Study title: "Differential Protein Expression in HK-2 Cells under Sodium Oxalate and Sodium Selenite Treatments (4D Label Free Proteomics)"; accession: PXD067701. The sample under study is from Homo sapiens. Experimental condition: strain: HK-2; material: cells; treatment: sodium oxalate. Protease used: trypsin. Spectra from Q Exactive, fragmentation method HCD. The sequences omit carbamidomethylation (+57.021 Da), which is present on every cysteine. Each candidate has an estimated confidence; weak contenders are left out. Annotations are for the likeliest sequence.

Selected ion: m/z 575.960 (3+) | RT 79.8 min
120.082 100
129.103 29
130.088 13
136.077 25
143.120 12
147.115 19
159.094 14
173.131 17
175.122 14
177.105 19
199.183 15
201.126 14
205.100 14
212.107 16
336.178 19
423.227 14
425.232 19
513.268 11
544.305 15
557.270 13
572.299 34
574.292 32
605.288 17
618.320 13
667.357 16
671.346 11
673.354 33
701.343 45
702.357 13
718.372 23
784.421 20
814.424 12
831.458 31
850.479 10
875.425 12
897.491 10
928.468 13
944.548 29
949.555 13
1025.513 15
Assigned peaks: 120.082 [F immonium]; 701.343 [b7]; 572.299 [b6]; 129.103 [y1-H2O]; 425.232 [b5]; 147.115 [y1]; 667.357 [y5]; 212.107 [internal PGG]; 1025.513 [y8]; 544.305 [a6]; 423.227 [y3]; 928.468 [y7]; 130.088 [y1-NH3]; 814.424 [y6]; 513.268 [y8++]
Proposed sequence: RPGGGFEPNFMLFEK (secure, 99%)
Modified residues: none; Formula: C80H116N20O21S; Calculated monoisotopic mass: 1724.8345 Da; Precursor neutral mass: 1724.858 Da; Cleavage: one end was not made by the enzyme; Order not shown by the fragments: R1-G5, M11-L12, F13-E14